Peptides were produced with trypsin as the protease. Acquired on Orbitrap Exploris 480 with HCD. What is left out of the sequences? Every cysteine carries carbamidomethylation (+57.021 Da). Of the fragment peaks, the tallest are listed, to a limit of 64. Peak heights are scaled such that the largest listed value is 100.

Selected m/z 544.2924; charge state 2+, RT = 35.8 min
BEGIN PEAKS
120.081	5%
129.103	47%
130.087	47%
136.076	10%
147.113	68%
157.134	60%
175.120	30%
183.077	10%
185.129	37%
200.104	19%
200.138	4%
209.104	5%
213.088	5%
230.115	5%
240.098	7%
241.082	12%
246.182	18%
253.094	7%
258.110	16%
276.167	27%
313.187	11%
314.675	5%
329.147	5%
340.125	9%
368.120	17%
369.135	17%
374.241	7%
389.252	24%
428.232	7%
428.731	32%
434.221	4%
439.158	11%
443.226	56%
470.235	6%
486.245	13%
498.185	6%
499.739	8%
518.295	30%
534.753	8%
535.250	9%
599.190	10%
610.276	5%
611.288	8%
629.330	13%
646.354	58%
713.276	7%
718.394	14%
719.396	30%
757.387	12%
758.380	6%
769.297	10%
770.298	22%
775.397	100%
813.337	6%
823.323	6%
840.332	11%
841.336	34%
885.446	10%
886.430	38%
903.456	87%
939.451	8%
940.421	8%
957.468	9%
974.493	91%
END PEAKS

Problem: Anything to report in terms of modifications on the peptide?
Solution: No.

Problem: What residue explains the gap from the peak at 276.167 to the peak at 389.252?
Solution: Gap 113.085: leucine or isoleucine (L/I), residue mass 113.084.

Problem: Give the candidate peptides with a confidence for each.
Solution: IAQEQELTR
Assignment confidence: very strong

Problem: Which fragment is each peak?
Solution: {"175.120": "y1", "276.167": "y2", "389.252": "y3", "518.295": "y4", "646.354": "y5", "775.397": "y6", "903.456": "y7", "974.493": "y8", "185.129": "b2", "313.187": "b3", "629.330": "y5-NH3", "314.675": "y5-H2O++", "757.387": "y6-H2O", "885.446": "y7-H2O", "886.430": "y7-NH3", "443.226": "y7-H2O++", "957.468": "y8-NH3", "157.134": "a2", "200.104": "internal-AQ", "230.115": "internal-QE-CO", "240.098": "internal-QE-H2O", "258.110": "internal-QE", "329.147": "internal-AQE"}

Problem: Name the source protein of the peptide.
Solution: Nesprin-1 (A0A8R2LZE5), residues 12068 to 12076; it is shared, with other genes numbering 8.

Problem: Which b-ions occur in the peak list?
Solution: b2 and b3.

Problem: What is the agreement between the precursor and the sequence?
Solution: We calculate m/z 544.2907, so the error is +3.0 ppm.